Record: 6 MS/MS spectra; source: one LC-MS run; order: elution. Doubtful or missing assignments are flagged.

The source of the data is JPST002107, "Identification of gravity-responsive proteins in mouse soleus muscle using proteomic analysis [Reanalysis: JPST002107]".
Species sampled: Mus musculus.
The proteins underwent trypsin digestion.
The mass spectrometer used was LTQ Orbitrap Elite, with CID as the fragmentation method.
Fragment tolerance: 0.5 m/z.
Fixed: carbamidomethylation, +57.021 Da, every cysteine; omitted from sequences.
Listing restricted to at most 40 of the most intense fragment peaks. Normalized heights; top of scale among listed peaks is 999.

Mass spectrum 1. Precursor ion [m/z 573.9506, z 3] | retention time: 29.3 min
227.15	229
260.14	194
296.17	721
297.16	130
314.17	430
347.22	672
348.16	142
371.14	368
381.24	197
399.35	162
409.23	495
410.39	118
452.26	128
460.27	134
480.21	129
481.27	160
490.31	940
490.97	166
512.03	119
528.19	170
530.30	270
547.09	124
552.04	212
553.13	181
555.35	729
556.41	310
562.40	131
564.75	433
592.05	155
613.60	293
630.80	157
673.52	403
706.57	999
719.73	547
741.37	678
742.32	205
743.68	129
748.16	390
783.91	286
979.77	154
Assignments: 296.17: y5^2; 490.31: y9^2; 547.09: y10^2; 371.14: b3; 741.37: b7; 481.27: y9-H2O^2; 630.80: y12-H2O^2; 742.32: b7+i
Peptide matches: {"QNKAEGLGMVTEEGTR": 0.55, "none of these": 0.45}

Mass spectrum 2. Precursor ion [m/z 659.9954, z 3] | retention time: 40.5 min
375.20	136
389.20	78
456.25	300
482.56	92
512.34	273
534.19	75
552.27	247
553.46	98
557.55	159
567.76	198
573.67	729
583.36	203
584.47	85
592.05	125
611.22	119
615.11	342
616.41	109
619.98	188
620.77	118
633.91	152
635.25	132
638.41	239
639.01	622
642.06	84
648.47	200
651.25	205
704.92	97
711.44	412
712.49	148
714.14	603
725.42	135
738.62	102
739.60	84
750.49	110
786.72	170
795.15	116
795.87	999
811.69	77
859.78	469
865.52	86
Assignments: 375.20: y3; 512.34: y4; 583.36: y5; 711.44: y6; 456.25: y8^2; 557.55: y10^2; 615.11: y11^2; 714.14: y13^2; 795.87: y14^2; 859.78: y15^2; 573.67: y15^3; 389.20: b3; 552.27: b4; 651.25: b5; 750.49: b6; 865.52: b7; 553.46: b4+i; 584.47: y5+i; 712.49: y6+i
Peptide matches: {"MEKYVVDSDTVQAHTVR": 0.99}
Molecular formula: C84H136N24O29S
Bonds covered: 11 of 16
Protein: Synaptopodin-2 (Synpo2, Q91YE8)
Taxon: Mus musculus

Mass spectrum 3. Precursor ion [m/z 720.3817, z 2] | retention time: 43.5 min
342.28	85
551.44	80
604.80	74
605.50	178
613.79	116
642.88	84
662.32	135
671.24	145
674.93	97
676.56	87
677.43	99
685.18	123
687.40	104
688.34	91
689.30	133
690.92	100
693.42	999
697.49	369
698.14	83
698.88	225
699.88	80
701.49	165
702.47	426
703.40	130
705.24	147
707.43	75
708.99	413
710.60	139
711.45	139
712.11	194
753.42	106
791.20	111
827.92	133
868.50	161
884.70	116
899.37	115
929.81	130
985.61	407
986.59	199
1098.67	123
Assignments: 551.44: y4; 753.42: y6; 884.70: y7; 985.61: y8; 1098.67: y9; 671.24: y11^2; 342.28: b3; 687.40: b6; 604.80: y10-H2O^2; 711.45: precursor-H2O^2; 986.59: y8+i
Peptide matches: {"VNQITMSDKLYK": 0.99}
Molecular formula: C63H106N16O20S
Bonds covered: 6 of 11
Protein: Nebulin (Neb, A0A571BF58)
Taxon: Mus musculus

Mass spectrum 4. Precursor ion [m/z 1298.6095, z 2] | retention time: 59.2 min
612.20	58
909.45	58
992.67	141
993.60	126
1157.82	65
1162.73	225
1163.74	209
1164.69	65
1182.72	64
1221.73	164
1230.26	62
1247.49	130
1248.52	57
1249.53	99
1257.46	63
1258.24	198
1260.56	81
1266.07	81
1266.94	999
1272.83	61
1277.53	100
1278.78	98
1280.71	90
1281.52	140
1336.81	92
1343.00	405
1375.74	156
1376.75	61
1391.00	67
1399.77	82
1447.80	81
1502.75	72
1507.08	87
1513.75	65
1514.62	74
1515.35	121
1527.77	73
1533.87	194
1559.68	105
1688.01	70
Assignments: 909.45: y8; 1221.73: y11; 1336.81: y12; 1230.26: y21^2; 1260.56: b10; 1375.74: b11; 1559.68: b13; 1688.01: b14; 1376.75: b11+i
Peptide matches: {"HQIQSYTCEIDALKGTNDSLM[+15.9949]R": 0.60, "none of these": 0.40}

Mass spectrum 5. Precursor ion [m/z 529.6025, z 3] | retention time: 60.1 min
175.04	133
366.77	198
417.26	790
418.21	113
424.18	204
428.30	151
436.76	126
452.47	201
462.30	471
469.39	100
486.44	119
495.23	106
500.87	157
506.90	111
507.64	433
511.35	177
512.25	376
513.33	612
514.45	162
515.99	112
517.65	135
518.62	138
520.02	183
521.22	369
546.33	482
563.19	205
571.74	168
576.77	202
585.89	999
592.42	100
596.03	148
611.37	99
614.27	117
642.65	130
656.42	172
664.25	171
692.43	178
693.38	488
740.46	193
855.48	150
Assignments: 175.04: y1; 417.26: y4; 546.33: y5; 366.77: y6^2; 424.18: y7^2; 611.37: b5; 740.46: b6; 855.48: b7; 428.30: b7^2; 521.22: b8^2; 585.89: b9^2; 614.27: b10^2; 512.25: b8-H2O^2; 576.77: b9-H2O^2; 418.21: y4+i
Peptide matches: {"LRVELEDWEGNAR": 0.99}
Molecular formula: C68H107N21O23
Bonds covered: 7 of 12
Protein: Angiopoietin-related protein 7 (Angptl7, Q8R1Q3)
Taxon: Mus musculus

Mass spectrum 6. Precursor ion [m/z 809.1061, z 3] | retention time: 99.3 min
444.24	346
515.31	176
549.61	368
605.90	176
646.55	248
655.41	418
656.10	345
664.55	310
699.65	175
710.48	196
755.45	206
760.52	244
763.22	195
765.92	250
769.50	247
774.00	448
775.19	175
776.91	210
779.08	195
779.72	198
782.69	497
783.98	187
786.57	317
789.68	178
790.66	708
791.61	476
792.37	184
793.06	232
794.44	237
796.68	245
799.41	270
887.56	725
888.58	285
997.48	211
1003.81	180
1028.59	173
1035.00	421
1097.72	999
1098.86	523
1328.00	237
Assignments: none
Peptide matches: no reliable match